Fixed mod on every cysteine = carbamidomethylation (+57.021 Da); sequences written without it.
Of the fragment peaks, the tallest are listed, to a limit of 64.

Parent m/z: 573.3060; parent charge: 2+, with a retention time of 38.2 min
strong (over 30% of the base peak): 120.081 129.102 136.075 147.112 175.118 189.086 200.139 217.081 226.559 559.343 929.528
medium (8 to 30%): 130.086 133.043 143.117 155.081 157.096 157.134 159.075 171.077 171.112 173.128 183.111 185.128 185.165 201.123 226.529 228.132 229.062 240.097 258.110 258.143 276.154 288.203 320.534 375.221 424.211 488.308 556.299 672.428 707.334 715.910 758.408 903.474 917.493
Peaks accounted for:
mz,ion
147.112,y1+
276.154,y2+
375.221,y3+
488.308,y4+
559.343,y5+
672.428,y6+
929.528,y8+
217.081,b2+
129.102,y1-H2O+
130.086,y1-NH3+
258.143,y2-H2O+
189.086,a2+
Best candidate: SEEQLALVEK (firm)
Mods: none
Molecular formula: C49H84N12O19
Share of listed intensity explained: 36%
Cleavages seen: 7 of 9
Neutral mass: 1144.597 Da
Order taken from the database: S1-E2, E3-Q4

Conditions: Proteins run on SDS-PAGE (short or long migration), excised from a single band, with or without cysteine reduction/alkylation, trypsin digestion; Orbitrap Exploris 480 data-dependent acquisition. Sample details: material: tomb wall material. The enzyme used for digestion was trypsin. Spectra from Orbitrap Exploris 480, fragmentation method HCD.